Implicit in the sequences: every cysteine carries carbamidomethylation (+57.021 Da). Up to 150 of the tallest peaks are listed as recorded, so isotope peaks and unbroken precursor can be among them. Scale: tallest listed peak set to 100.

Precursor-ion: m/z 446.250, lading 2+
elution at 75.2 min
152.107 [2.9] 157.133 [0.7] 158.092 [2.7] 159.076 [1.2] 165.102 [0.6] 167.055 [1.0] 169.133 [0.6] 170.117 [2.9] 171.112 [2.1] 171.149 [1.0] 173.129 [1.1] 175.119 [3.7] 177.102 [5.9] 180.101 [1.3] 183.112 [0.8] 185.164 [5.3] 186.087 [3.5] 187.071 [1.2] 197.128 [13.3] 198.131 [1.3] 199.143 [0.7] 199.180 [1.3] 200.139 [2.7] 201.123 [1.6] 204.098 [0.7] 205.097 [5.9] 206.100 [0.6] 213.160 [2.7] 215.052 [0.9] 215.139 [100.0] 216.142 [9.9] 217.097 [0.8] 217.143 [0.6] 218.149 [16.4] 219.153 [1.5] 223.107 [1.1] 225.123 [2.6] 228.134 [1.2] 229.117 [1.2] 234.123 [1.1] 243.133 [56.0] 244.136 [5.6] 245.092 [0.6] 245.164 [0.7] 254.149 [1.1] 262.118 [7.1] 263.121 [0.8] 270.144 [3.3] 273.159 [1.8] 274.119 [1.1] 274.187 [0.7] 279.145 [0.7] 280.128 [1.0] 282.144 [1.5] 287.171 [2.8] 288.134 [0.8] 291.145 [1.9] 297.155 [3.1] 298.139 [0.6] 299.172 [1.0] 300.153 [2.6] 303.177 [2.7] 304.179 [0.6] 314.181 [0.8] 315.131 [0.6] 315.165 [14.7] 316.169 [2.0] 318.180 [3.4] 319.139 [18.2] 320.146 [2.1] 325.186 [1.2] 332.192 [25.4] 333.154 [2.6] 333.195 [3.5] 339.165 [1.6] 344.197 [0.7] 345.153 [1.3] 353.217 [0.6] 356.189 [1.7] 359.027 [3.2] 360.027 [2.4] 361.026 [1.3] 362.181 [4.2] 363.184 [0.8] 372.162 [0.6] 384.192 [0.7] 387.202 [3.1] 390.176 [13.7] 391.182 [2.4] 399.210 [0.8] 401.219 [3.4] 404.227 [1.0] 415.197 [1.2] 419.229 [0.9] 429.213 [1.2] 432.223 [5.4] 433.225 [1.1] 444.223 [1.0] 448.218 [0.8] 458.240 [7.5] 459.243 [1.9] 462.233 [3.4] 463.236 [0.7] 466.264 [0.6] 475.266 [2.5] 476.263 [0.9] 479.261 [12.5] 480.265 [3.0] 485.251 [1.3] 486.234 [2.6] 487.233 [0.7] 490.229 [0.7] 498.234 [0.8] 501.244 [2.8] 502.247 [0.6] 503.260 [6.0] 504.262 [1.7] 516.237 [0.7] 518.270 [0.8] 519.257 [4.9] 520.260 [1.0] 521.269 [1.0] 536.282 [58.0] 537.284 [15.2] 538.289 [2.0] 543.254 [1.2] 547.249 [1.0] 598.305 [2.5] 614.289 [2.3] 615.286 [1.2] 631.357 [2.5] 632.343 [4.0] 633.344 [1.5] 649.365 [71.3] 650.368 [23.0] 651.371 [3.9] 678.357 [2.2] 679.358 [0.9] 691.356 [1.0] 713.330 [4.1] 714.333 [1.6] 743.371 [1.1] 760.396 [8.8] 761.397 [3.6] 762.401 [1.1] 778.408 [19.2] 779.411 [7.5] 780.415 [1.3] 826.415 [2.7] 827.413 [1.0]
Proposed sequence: LEIGFNAK [0.99]
Modified residues: none; Theoretical neutral mass: 890.4862 Da; Explained intensity: 78%; Protein: Beta sliding clamp (dnaN, Q5LWV3); Location: 321-328
Fragment matches:
158.092  internal NA-CO
171.112  internal IG
177.102  internal GF-CO
186.087  internal NA
200.139  y(2)-H2O
201.123  y(2)-NH3
205.097  internal GF
206.100  internal GF M+1
215.139  a(2)
216.142  a(2) M+1
217.143  a(2) M+2
218.149  y(2)
219.153  y(2) M+1
225.123  b(2)-H2O
234.123  internal FN-CO
243.133  b(2)
244.136  b(2) M+1
262.118  internal FN
263.121  internal FN M+1
282.144  internal EIG-H2O
300.153  internal EIG
314.181  y(3)-H2O
315.165  y(3)-NH3
316.169  y(3)-NH3 M+1
318.180  internal IGF
319.139  internal GFN
320.146  internal GFN M+1
325.186  y(6)²⁺
332.192  y(3)
333.154  internal FNA
333.195  y(3) M+1
390.176  internal GFNA
391.182  internal GFNA M+1
432.223  internal IGFN
433.225  internal IGFN M+1
462.233  y(4)-NH3
463.236  y(4)-NH3 M+1
479.261  y(4)
480.265  y(4) M+1
519.257  y(5)-NH3
520.260  y(5)-NH3 M+1
536.282  y(5)
537.284  y(5) M+1
538.289  y(5) M+2
632.343  y(6)-NH3
633.344  y(6)-NH3 M+1
649.365  y(6)
650.368  y(6) M+1
651.371  y(6) M+2
760.396  y(7)-H2O
761.397  y(7)-H2O M+1
762.401  y(7)-H2O M+2
778.408  y(7)
779.411  y(7) M+1
780.415  y(7) M+2

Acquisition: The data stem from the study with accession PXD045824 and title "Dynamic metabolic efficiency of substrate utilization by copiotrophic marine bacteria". Organisms in this study: Alteromonas macleodii and Ruegeria pomeroyi DSS-3. Experimental condition: strain: DSS-3; material: cells; medium: acetate. Proteins were subjected to digestion with trypsin. Tandem mass spectra were obtained on Orbitrap Fusion.